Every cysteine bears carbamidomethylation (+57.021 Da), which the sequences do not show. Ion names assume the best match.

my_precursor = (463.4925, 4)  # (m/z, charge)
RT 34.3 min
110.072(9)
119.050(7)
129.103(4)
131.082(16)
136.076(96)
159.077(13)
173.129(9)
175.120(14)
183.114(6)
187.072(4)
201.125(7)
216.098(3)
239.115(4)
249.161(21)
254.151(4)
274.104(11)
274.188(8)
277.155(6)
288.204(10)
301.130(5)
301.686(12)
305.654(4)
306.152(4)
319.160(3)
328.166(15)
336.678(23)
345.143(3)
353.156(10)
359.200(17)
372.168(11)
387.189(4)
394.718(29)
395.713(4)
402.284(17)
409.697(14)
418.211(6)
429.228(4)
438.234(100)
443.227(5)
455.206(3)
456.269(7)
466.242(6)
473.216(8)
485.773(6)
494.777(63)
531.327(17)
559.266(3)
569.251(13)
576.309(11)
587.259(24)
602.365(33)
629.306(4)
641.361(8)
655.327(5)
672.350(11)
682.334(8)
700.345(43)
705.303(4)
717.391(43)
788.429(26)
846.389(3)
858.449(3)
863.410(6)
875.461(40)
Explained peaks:
- immonium H, 110.072
- SA-CO internal, 131.082
- immonium Y, 136.076
- SA internal, 159.077
- LS-CO internal, 173.129
- y1, 175.120
- LS-H2O internal, 183.114
- AD internal, 187.072
- LS internal, 201.125
- TN internal, 216.098
- HT internal, 239.115
- LY-CO internal, 249.161
- SAD internal, 274.104
- y2, 274.188
- LY internal, 277.155
- YH internal, 301.130
- y5^2, 301.686
- SADA internal, 345.143
- HTN internal, 353.156
- y6^2, 359.200
- b3, 372.168
- LSAD internal, 387.189
- y7^2, 394.718
- y3, 402.284
- y8-H2O^2, 429.228
- y8^2, 438.234
- b4-H2O, 455.206
- HTNL internal, 466.242
- b4, 473.216
- y9-H2O^2, 485.773
- y9^2, 494.777
- y4, 531.327
- b10-NH3^2, 559.266
- b5-H2O, 569.251
- y10^2, 576.309
- b5, 587.259
- y5, 602.365
- a6, 672.350
- b6-H2O, 682.334
- b6, 700.345
- y6, 717.391
- y7, 788.429
- b7-NH3, 846.389
- b7, 863.410
- y8, 875.461
Best hit: AYHTNLYLSADAEKVR
Chance of being right: 0.99
Molecular formula: C82H127N23O26
Calculated mass: 1849.9323 Da
Precursor mass error: +4.7 ppm
Backbone bonds with an ion: 13 of 15
From protein: Cytosolic 5'-nucleotidase 1A (NT5C1A, Q9BXI3)
Position in protein: 165-180
Organism: Homo sapiens
Precursor neutral mass: 1849.941 Da

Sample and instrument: The specimen is from Homo sapiens. The enzyme used for digestion was trypsin. Spectra were acquired by HCD fragmentation.